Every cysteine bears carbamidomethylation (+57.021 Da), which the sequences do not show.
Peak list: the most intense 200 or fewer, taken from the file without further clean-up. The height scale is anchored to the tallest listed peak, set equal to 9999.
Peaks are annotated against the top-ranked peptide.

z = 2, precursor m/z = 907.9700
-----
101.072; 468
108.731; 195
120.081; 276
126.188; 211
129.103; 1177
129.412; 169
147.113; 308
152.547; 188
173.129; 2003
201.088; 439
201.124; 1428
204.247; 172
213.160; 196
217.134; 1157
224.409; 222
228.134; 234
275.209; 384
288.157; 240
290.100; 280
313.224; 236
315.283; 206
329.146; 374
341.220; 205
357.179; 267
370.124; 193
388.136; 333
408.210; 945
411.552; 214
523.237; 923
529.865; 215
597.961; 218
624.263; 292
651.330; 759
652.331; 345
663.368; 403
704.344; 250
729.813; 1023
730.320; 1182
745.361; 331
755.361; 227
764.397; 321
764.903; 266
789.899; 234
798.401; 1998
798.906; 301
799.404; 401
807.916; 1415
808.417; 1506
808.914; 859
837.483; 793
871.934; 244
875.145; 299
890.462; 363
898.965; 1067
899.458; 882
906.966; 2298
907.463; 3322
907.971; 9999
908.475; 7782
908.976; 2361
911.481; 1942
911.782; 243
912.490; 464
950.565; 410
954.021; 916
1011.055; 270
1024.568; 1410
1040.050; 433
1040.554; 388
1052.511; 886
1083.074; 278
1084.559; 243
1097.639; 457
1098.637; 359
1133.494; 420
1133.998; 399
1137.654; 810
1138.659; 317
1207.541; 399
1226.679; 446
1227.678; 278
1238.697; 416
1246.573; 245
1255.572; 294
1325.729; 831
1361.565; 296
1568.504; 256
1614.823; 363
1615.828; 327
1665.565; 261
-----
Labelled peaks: 147.113 (y1 +K); 408.210 (y4 +SSS); 523.237 (y5 +D); 651.330 (y6 +K); 798.401 (y7 +F); 911.481 (y8 +L); 1024.568 (y9 +L); 1137.654 (y10 +L); 1238.697 (y11 +T); 1325.729 (y12 +S); 663.368 (y12^2+); 764.397 (y14^2+ +SD); 1614.823 (y15 +S); 807.916 (y15^2+); 201.124 (b2 +SL); 288.157 (b3 +S); 129.103 (y1-18); 357.179 (b4-18); 173.129 (a2); 898.965 (parent-18^2+); 907.971 (parent^2+); 290.100 (int SSD); 120.081 (immonium F); 652.331 (y6 iso1); 764.903 (y14^2+ iso1); 799.404 (y7 iso1); 808.417 (y15^2+ iso1); 808.914 (y15^2+ iso2); 908.475 (parent^2+ iso1); 908.976 (parent^2+ iso2); 912.490 (y8 iso1); 1138.659 (y10 iso1); 1615.828 (y15 iso1)
Match: SLSSDSTLLLFKDSSSK
ID confidence: confident
Modifications: none; Elemental formula: C78H131N19O30; Mass error: -3.0 ppm; Matched intensity: 63%; Measured neutral mass: 1813.925 Da; Stretches of unproven order: S1-L2, S4-D5

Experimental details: The sample was obtained from Homo sapiens. Recorded for this sample: strain: K562; material: cytoplasmic fraction; extract: total protein; method: nanoLC-MS/MS Q Exactive Plus, data-dependent. Protease for the digest: trypsin. Fragmented using HCD.